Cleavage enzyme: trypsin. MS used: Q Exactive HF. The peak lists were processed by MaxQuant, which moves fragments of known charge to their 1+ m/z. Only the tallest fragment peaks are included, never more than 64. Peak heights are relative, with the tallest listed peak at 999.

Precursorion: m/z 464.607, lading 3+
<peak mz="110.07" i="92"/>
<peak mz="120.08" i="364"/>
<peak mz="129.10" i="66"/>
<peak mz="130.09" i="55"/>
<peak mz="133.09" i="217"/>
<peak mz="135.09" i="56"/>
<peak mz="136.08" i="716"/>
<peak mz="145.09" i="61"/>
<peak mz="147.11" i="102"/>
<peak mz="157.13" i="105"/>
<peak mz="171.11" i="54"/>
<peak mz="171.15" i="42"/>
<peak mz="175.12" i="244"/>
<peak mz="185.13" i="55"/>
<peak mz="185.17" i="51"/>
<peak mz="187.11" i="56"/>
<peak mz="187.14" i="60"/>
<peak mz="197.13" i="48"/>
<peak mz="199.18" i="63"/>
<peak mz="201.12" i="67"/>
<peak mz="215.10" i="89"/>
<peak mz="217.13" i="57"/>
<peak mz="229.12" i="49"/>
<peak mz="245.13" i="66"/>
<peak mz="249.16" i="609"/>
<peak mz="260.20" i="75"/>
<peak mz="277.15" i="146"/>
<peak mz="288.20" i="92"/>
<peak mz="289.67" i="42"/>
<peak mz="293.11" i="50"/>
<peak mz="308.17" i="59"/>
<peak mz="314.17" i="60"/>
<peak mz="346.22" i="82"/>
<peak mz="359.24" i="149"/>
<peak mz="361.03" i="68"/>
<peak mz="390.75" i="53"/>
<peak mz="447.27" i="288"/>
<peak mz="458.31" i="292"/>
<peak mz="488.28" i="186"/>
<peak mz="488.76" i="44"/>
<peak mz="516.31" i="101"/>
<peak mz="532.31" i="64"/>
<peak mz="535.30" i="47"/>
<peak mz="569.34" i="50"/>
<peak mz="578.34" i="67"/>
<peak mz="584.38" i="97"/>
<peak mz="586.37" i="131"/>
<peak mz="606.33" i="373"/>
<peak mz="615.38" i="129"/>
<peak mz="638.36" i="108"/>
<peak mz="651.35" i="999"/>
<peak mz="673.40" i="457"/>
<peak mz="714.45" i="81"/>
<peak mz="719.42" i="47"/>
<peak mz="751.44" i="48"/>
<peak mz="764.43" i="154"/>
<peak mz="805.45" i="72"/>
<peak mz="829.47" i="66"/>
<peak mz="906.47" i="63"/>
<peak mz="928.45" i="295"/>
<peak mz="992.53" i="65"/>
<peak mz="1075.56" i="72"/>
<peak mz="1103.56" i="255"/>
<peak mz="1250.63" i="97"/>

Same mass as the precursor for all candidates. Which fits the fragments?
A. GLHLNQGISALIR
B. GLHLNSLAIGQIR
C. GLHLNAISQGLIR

Answer: C

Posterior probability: 0.99
Explained peaks:
imm(H)	110.07
b2	171.11
y1	175.12
y2	288.20
b3	308.17
y4	458.31
b5	535.30
y5-NH3	569.34
a6	578.34
y5	586.37
b6	606.33
y6	673.40
b7	719.42